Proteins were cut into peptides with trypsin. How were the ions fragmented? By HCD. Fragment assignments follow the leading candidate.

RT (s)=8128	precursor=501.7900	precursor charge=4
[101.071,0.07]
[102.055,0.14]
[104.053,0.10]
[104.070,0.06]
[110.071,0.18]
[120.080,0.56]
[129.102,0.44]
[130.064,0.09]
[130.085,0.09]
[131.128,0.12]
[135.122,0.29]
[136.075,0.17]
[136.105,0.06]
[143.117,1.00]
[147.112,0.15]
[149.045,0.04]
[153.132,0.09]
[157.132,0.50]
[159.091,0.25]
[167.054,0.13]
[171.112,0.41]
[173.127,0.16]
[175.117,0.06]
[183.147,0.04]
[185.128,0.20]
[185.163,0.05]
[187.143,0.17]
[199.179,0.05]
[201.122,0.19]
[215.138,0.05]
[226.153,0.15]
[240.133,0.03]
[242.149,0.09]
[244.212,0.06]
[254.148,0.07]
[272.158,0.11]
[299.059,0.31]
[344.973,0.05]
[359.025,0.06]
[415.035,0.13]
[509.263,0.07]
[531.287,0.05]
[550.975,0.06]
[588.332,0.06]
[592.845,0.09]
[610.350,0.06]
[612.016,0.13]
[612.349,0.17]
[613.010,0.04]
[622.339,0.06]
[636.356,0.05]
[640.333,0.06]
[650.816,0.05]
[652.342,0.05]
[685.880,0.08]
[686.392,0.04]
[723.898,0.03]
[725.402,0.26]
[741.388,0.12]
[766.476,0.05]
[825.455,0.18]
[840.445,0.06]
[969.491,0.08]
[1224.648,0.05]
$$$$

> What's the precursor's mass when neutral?
The neutral mass is 2003.131 Da, from (m/z − 1.00728) × 4.

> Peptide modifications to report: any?
Negative.

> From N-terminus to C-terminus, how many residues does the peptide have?
The peptide has 19 residues.

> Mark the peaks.
101.071 -> imm(Q), 102.055 -> imm(E), 110.071 -> imm(H), 129.102 -> y1-H2O, 130.085 -> y1-NH3, 143.117 -> a2, 147.112 -> y1, 171.112 -> b2, 242.149 -> b3, 254.148 -> int. AIS-H2O, 272.158 -> int. AIS, 588.332 -> y16³⁺, 610.350 -> int. PKGVVE, 612.016 -> y17³⁺, 612.349 -> y17³⁺ 13C, 640.333 -> y5, 725.402 -> y13²⁺, 741.388 -> y6, 825.455 -> y15²⁺, 840.445 -> y7, 969.491 -> y8, 1224.648 -> y11

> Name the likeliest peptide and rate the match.
AVAISLPKGVVEVTHDLQK [firm]

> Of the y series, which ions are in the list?
y1, y5, y6, y7, y8, y11, y13, y15, y16 and y17.